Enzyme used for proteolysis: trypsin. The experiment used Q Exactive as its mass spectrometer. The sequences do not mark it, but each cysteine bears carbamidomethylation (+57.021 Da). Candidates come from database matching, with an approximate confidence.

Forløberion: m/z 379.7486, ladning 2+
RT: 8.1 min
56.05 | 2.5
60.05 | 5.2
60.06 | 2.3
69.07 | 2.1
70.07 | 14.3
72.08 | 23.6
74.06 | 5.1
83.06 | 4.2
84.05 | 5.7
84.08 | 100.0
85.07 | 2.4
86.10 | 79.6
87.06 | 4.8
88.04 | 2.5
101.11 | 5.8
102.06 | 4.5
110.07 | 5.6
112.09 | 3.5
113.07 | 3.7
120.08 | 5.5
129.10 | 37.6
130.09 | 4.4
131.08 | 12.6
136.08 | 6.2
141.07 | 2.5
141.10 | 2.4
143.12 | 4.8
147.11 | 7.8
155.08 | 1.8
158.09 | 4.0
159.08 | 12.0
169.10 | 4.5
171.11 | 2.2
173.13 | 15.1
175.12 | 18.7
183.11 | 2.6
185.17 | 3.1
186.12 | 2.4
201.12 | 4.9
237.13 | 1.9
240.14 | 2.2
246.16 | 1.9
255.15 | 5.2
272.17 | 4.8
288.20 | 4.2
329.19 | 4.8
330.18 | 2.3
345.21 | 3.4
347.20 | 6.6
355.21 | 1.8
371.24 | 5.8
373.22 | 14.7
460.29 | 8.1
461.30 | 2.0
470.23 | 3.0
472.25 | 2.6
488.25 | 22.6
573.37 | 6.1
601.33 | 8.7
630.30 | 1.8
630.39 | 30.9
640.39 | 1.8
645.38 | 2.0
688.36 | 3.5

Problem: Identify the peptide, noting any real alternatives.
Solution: KGLITAR
Confidence: near certain

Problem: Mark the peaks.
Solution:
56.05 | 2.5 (unassigned)
60.05 | 5.2 (unassigned)
60.06 | 2.3 (unassigned)
69.07 | 2.1 (unassigned)
70.07 | 14.3 (unassigned)
72.08 | 23.6 (unassigned)
74.06 | 5.1 (T immonium)
83.06 | 4.2 (unassigned)
84.05 | 5.7 (unassigned)
84.08 | 100.0 (K-NH3 immonium)
85.07 | 2.4 (unassigned)
86.10 | 79.6 (L/I immonium)
87.06 | 4.8 (unassigned)
88.04 | 2.5 (unassigned)
101.11 | 5.8 (a1+)
102.06 | 4.5 (unassigned)
110.07 | 5.6 (unassigned)
112.09 | 3.5 (R-NH3 immonium)
113.07 | 3.7 (unassigned)
120.08 | 5.5 (unassigned)
129.10 | 37.6 (unassigned)
130.09 | 4.4 (unassigned)
131.08 | 12.6 (unassigned)
136.08 | 6.2 (unassigned)
141.07 | 2.5 (unassigned)
141.10 | 2.4 (unassigned)
143.12 | 4.8 (unassigned)
147.11 | 7.8 (unassigned)
155.08 | 1.8 (unassigned)
158.09 | 4.0 (y1-NH3+)
159.08 | 12.0 (unassigned)
169.10 | 4.5 (b2-NH3+)
171.11 | 2.2 (unassigned)
173.13 | 15.1 (unassigned)
175.12 | 18.7 (y1+)
183.11 | 2.6 (unassigned)
185.17 | 3.1 (unassigned)
186.12 | 2.4 (b2+)
201.12 | 4.9 (unassigned)
237.13 | 1.9 (unassigned)
240.14 | 2.2 (unassigned)
246.16 | 1.9 (y2+)
255.15 | 5.2 (unassigned)
272.17 | 4.8 (unassigned)
288.20 | 4.2 (unassigned)
329.19 | 4.8 (y3-H2O+)
330.18 | 2.3 (y3-NH3+)
345.21 | 3.4 (unassigned)
347.20 | 6.6 (y3+)
355.21 | 1.8 (unassigned)
371.24 | 5.8 (parent-NH3++)
373.22 | 14.7 (unassigned)
460.29 | 8.1 (y4+)
461.30 | 2.0 (unassigned)
470.23 | 3.0 (unassigned)
472.25 | 2.6 (unassigned)
488.25 | 22.6 (unassigned)
573.37 | 6.1 (y5+)
601.33 | 8.7 (unassigned)
630.30 | 1.8 (unassigned)
630.39 | 30.9 (y6+)
640.39 | 1.8 (unassigned)
645.38 | 2.0 (unassigned)
688.36 | 3.5 (unassigned)
Probably mixed in: ASIDTPR, charge 2, m/z 380.20; its peaks: b2+ 159.08; y2+ 272.17; y3+ 373.22; y4+ 488.25; y5+ 601.33; y6+ 688.36